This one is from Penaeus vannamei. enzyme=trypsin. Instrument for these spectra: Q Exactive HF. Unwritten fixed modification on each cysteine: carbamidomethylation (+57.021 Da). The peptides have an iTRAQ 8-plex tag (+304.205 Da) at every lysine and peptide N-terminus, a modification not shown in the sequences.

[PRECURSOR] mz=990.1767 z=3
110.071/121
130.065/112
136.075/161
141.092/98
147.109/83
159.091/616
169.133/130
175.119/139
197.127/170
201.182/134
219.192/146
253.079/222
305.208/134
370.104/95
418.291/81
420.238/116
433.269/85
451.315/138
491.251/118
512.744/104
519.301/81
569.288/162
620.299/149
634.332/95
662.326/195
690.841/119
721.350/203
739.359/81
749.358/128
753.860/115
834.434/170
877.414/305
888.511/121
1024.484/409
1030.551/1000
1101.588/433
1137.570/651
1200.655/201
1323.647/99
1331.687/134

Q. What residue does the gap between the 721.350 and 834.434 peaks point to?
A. The gap amounts to 113.084; the matching residue is leucine or isoleucine (L/I) at residue mass 113.084.

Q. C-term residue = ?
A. Arginine [R].

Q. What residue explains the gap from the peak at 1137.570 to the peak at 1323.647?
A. Observed difference: 186.077. Matching residue: tryptophan (W). Residue mass: 186.079.

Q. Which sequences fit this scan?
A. DVDDQFLWGSGLMVAPVITQ(+0.98)GATSR - 98%

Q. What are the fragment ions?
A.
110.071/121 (n/a)
130.065/112 (n/a)
136.075/161 (n/a)
141.092/98 (n/a)
147.109/83 (n/a)
159.091/616 (W immonium)
169.133/130 (int. PV-CO)
175.119/139 (y1)
197.127/170 (int. PV)
201.182/134 (n/a)
219.192/146 (n/a)
253.079/222 (n/a)
305.208/134 (n/a)
370.104/95 (n/a)
418.291/81 (n/a)
420.238/116 (b1)
433.269/85 (n/a)
451.315/138 (n/a)
491.251/118 (y5)
512.744/104 (n/a)
519.301/81 (b2)
569.288/162 (n/a)
620.299/149 (y6)
634.332/95 (b3)
662.326/195 (n/a)
690.841/119 (n/a)
721.350/203 (y7)
739.359/81 (n/a)
749.358/128 (b4)
753.860/115 (n/a)
834.434/170 (y8)
877.414/305 (b5)
888.511/121 (n/a)
1024.484/409 (b6)
1030.551/1000 (y10)
1101.588/433 (y11)
1137.570/651 (b7)
1200.655/201 (y12)
1323.647/99 (b8)
1331.687/134 (y13)

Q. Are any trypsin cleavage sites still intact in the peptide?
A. Count: 0.

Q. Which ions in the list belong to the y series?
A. y1, y5, y6, y7, y8, y10, y11, y12 and y13.

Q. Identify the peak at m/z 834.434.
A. The peak at m/z 834.434 is assigned to y8, which represents the last 8 residues (ITQGATSR), charge 1+.